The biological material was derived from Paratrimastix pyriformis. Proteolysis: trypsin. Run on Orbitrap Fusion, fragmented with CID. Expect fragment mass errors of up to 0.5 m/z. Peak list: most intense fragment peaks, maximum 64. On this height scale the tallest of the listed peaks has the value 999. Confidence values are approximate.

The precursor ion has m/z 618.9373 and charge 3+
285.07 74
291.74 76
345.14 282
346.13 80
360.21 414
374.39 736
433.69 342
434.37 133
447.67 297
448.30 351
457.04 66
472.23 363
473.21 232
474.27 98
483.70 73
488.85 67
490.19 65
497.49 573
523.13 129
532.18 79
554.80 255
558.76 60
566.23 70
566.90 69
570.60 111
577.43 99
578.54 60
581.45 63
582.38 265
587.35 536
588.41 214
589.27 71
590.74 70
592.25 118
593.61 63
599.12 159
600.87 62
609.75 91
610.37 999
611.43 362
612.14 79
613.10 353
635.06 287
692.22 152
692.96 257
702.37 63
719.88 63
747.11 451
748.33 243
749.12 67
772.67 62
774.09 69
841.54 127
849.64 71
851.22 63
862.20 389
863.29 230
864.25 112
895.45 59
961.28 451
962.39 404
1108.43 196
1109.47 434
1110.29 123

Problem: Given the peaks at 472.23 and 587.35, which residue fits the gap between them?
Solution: Gap: 115.12 | Match: aspartate (D) | Residue mass: 115.03

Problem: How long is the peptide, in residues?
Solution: Length: 12 residues.

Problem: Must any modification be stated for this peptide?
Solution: Yes, as follows: a TMT 6/10/11-plex tag on the N-terminus, carbamidomethylation on C7 and carbamidomethylation on C10.

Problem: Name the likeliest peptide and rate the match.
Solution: {"[+229.1629]-DQHHFVC[+57.0215]DDC[+57.0215]HR": "secure"}

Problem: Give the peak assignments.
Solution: 610.37 b(3); 374.39 b(4) 2+; 497.49 b(6) 2+; 587.35 y(4); 961.28 y(7); 862.20 y(6); 472.23 y(3); 611.43 b(3) 13C; 613.10 precursor-H2O 3+; 447.67 b(5) 2+; 635.06 b(8) 2+; 345.14 b(1); 582.38 a(3); 554.80 y(8) 2+; 863.29 y(6) 13C; 588.41 y(4) 13C; 1108.43 y(8); 692.22 b(9) 2+ or y(10) 2+; 592.25 b(3)-H2O; 577.43 b(7) 2+; 702.37 y(5)